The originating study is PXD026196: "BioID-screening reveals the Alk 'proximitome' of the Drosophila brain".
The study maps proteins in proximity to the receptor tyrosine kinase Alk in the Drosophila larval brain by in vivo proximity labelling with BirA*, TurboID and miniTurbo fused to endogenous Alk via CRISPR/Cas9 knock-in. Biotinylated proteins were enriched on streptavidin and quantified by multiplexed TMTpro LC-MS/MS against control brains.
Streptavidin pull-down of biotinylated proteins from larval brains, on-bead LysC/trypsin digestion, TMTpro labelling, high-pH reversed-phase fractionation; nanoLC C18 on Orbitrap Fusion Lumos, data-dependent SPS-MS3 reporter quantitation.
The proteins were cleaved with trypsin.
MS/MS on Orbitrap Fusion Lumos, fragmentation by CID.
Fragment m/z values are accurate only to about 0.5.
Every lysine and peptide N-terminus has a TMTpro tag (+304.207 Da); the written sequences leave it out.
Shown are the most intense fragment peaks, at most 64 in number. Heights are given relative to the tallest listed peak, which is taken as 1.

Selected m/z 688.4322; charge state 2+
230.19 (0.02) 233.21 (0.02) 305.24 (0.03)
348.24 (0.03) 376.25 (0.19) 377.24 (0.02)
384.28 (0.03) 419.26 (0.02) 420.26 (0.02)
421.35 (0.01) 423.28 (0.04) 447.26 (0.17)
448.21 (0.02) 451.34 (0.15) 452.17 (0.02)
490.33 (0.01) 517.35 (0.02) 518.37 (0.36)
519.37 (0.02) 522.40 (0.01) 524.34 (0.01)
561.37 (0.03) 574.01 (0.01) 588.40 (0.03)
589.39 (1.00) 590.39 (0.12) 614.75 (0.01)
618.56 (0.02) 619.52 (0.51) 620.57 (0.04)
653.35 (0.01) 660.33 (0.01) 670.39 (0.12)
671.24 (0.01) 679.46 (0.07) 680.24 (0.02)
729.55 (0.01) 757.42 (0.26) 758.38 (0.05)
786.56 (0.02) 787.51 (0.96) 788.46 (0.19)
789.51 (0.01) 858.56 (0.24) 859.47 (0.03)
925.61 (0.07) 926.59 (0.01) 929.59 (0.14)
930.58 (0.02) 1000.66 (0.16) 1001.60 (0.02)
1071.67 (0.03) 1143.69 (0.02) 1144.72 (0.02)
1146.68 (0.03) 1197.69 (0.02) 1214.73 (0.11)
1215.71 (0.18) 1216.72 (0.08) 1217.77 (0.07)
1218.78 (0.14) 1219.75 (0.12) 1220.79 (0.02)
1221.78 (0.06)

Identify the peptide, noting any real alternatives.
AAAAPAPAK (almost certain)

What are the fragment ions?
348.24 = a1; 376.25 = b1; 377.24 = b1 M+1; 419.26 = a2; 447.26 = b2; 448.21 = b2 M+1; 451.34 = y1; 452.17 = y1 M+1; 518.37 = b3; 519.37 = b3 M+1; 522.40 = y2; 561.37 = a4; 589.39 = b4; 590.39 = b4 M+1; 619.52 = y3; 620.57 = y3 M+1; 679.46 = prec-H2O++; 757.42 = b6; 758.38 = b6 M+1; 787.51 = y5; 788.46 = y5 M+1; 858.56 = y6; 859.47 = y6 M+1; 925.61 = b8; 926.59 = b8 M+1; 929.59 = y7; 930.58 = y7 M+1; 1000.66 = y8; 1001.60 = y8 M+1

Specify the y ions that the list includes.
y1, y2, y3, y5, y6, y7 and y8.